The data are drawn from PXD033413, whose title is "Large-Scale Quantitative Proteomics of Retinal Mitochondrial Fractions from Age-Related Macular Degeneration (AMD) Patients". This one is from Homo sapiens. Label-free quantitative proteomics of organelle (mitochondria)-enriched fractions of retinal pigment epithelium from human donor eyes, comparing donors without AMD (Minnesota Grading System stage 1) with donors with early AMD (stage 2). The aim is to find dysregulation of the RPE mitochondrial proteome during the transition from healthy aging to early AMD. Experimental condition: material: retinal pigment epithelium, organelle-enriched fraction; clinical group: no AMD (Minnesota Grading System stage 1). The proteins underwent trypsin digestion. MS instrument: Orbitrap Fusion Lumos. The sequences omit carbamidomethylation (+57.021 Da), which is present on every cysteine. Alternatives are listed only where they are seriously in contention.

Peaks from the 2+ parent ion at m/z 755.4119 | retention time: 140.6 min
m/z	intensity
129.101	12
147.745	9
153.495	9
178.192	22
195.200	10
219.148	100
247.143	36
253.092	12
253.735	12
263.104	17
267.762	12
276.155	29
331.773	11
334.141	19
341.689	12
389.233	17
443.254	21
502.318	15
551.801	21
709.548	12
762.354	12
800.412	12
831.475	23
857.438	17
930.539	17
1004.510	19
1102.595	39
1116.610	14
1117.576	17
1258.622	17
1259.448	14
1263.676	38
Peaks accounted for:
* 276.155 = y2
* 389.233 = y3
* 502.318 = y4
* 831.475 = y7
* 930.539 = y8
* 1116.610 = y10
* 1263.676 = y11
* 247.143 = b2
* 219.148 = a2
Possible identities:
1) FVFDAVTDIIIKE - confident, 99%
PTMs: none
Elemental formula: C72H112N14O21
Explained intensity: 45%
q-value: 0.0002
Neutral mass: 1508.809 Da
Specificity: one end was not made by the enzyme